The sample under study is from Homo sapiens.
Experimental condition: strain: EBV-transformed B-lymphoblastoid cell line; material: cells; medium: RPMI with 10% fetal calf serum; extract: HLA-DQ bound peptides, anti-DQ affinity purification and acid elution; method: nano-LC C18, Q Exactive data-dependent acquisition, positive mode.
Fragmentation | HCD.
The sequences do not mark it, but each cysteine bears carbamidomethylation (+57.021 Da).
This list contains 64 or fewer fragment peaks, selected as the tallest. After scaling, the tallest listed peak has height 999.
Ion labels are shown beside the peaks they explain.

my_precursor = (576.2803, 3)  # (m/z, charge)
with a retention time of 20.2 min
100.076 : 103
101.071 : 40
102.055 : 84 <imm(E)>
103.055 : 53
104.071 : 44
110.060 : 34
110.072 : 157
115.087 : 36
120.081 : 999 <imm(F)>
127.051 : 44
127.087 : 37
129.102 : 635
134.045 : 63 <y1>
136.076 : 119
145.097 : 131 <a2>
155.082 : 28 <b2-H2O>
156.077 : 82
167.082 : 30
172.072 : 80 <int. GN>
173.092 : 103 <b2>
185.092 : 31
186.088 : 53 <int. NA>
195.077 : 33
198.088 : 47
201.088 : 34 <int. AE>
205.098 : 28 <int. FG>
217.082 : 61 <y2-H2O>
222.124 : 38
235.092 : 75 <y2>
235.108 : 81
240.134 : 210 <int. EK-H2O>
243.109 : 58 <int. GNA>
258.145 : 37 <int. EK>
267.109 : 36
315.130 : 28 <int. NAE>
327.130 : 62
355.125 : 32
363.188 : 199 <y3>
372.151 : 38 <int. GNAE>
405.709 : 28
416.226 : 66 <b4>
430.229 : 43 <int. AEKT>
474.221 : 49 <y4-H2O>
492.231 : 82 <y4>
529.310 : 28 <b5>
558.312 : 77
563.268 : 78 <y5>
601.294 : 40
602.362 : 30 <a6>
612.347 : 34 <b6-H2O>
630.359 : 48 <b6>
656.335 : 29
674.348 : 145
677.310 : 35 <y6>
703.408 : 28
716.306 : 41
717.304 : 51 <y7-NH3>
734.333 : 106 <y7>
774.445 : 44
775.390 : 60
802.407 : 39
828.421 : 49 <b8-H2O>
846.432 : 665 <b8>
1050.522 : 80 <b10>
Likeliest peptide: ATSRLTTDFGNAEKTD
Reliability: high, 99%
PTMs: none; Chemical formula: C71H115N21O29; Precursor error: +1.2 ppm; Backbone bonds with an ion: 12 of 15; Neutral mass: 1725.819 Da; Stretches of unproven order: A1-T2, S3-R4, T7-D8